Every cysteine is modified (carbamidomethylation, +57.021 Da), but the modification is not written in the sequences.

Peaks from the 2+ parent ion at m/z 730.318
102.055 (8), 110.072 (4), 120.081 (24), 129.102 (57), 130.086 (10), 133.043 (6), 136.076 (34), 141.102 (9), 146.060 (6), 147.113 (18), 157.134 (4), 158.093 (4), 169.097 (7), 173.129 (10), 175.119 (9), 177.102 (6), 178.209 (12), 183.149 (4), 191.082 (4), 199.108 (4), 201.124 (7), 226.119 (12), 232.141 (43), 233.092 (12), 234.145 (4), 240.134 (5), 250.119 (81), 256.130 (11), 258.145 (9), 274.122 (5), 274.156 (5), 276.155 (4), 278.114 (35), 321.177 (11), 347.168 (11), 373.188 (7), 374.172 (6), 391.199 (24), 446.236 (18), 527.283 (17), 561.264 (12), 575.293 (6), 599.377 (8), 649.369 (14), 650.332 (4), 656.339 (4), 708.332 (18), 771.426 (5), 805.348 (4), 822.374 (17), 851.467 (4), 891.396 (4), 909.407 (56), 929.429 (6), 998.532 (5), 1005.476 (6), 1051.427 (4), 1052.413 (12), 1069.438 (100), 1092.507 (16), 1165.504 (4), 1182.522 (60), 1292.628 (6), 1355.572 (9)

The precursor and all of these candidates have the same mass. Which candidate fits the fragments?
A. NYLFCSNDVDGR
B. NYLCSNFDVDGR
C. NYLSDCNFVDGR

B - NYLCSNFDVDGR. How many b and y ions does each candidate match? 9 for A, 12 for B and 8 for C.

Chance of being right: 99%
Explained peaks: y9 = 1069.438, a2 = 250.119, y10 = 1182.522, y8 = 909.407, y2 = 232.141, b2 = 278.114, immonium Y = 136.076, immonium F = 120.081, b3 = 391.199, y4 = 446.236, y6 = 708.332, y7 = 822.374, y9-NH3 = 1052.413, y5 = 561.264, y3 = 347.168, y1 = 175.119, b3-H2O = 373.188, b3-NH3 = 374.172, immonium C(cam) = 133.043, int. LC = 274.122, y1-NH3 = 158.093, y9-H2O = 1051.427, y10-NH3 = 1165.504, y7-NH3 = 805.348, y8-H2O = 891.396